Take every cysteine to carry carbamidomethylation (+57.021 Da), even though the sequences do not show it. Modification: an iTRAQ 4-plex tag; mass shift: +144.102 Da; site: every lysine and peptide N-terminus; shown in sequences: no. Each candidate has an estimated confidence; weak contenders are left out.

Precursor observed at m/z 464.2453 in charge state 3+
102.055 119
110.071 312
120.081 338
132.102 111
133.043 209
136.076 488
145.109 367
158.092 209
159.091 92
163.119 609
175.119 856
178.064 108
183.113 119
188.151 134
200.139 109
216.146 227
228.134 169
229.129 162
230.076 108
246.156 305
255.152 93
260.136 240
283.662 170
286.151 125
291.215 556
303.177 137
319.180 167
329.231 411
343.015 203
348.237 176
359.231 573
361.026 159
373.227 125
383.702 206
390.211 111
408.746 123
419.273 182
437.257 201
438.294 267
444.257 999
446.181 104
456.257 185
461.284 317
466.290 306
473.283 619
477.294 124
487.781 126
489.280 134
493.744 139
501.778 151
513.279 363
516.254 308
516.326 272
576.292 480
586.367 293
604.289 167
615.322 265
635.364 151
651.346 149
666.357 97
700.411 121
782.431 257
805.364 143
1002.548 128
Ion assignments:
y1 +R	175.119
y2 +A	246.156
y4 +NL	473.283
y5 +L	586.367
y6 +N	700.411
b1 +A	216.146
b2 +L	329.231
b3 +D	444.257
b4 +C	604.289
b6 +SN	805.364
y1-NH3	158.092
y2-NH3	229.129
y4-NH3	456.257
a1	188.151
a4	576.292
immonium C(cam)	133.043
whole tag	145.109
Call: ALDCSNLNLAR, probability 0.99
Modified residues: only the fixed ones | Matched intensity: 37% | Cleavages seen: 9 of 10 | Organism: Mus musculus | Order not shown by the fragments: N8-L9

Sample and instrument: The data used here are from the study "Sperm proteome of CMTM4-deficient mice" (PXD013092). Source organism: Mus musculus. Sample conditions: material: sperm; itraq mix: Cmtm4 knockout and wild type. Proteolysis was carried out with trypsin. Instrument: Q Exactive.